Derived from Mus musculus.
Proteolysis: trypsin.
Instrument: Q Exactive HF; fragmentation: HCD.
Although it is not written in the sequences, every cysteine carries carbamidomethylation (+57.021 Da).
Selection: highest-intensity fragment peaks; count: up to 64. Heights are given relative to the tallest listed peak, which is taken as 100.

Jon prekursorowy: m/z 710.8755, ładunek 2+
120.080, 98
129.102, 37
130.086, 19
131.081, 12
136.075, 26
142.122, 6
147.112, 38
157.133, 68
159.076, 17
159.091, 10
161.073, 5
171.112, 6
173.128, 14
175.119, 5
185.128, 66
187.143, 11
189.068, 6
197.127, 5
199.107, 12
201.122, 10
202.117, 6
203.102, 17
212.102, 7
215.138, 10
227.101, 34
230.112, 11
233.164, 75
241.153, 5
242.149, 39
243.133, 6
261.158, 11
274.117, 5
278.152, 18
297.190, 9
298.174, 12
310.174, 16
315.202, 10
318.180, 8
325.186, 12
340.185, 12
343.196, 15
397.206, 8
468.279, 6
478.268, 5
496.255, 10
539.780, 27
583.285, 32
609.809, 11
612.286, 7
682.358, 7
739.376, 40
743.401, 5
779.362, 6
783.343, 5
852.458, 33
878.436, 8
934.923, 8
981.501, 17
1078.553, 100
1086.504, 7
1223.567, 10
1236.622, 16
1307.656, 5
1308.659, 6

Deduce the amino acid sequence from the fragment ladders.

From precursor m/z 710.8755 and charge 2+, the neutral mass comes to 1419.736 Da.

From the C-terminus, the y series, with water plus one proton (19.018) as its origin:
y1 147.112: +128.094 = K
y2 310.174: +163.062 = Y
y3 496.255: +186.081 = W
y4 583.285: +87.030 = S
y5 682.358: +99.073 = V
y6 739.376: +57.018 = G
y7 852.458: +113.082 = L/I
y8 981.501: +129.043 = E
y9 1078.553: +97.052 = P
y11 1236.622: +158.069 = possibly A + S, or G + T
y12 1307.656: +71.034 = A
MH+ minus the last y ion: 113.09 = L/I

For the b series, read from the N-terminus and start from a proton (1.007):
b2 185.128: +184.121 = possibly A + L/I
b3 242.149: +57.021 = G
b4 343.196: +101.047 = T

Record: peptide LAGTPEIGVSWYK, matched; mass 1419.740 Da, calculated. The mass differences alone cannot distinguish L from I.

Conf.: 0.99
Labelled peaks: y1 147.11, y2 310.17, y3 496.26, y4 583.29, y5 682.36, y6 739.38, y7 852.46, y8 981.50, y9 1078.55, y9++ 539.78, y11 1236.62, y12 1307.66, b2 185.13, b3 242.15, b4 343.20, y1-H2O 129.10, y1-NH3 130.09, y11-H2O++ 609.81, b4-H2O 325.19, a2 157.13, a4 315.20, int(GT-CO) 131.08, int(GT) 159.08, int(IG) 171.11, int(TP) 199.11, int(AGT-H2O) 212.10, int(EI-CO) 215.14, int(PE) 227.10, int(AGT) 230.11, int(EI) 243.13, int(SW) 274.12, int(PEI) 340.19, int(PEIG) 397.21, immonium Y 136.08, immonium W 159.09, y12 13C 1308.66